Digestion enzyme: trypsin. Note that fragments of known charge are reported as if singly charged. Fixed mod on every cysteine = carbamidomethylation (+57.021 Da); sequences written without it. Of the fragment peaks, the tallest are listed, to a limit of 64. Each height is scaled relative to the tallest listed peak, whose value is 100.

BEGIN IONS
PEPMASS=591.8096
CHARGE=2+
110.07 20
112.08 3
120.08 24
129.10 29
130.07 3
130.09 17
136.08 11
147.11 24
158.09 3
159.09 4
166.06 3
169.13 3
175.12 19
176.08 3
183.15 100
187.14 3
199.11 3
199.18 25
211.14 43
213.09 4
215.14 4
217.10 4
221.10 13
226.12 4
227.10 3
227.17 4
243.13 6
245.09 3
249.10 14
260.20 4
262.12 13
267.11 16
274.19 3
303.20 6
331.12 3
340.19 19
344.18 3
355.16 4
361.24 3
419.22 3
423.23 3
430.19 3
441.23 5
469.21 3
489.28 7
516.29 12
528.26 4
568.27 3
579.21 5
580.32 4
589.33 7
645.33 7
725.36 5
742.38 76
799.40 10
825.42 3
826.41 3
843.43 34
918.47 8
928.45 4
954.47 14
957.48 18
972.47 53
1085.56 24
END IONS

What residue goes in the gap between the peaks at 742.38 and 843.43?
The gap amounts to 101.05; the matching residue is threonine (T) at residue mass 101.05.

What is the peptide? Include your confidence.
  PLETPEQNVR [very high, 99%]

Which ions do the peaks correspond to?
183.15 a2
742.38 y6
972.47 y8
211.14 b2
843.43 y7
1085.56 y9
175.12 y1
340.19 b3
954.47 y8-H2O
516.29 y4
645.33 y5
243.13 int(LE)
441.23 b4
725.36 y6-NH3
215.14 int(LE-CO)
355.16 int(PEQ)
825.42 y7-H2O
344.18 int(LET)
568.27 int(PEQNV)
227.10 int(PE)
199.11 int(TP)
274.19 y2
469.21 int(PEQN)
423.23 b4-H2O
826.41 y7-NH3
158.09 y1-NH3

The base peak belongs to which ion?
The peak at m/z 183.15 is a2: the first 2 residues (PL), charge 1+, minus CO.

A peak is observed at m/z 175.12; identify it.
m/z 175.12 = y1; the last residue (R), charge 1+.

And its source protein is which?
Protein-lysine N-trimethyltransferase SMYD5 (LOC118276354, A0A2H1VJK9, Spodoptera frugiperda), residues 57 to 66.

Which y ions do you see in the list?
y1, y2, y4, y5, y6, y7, y8 and y9.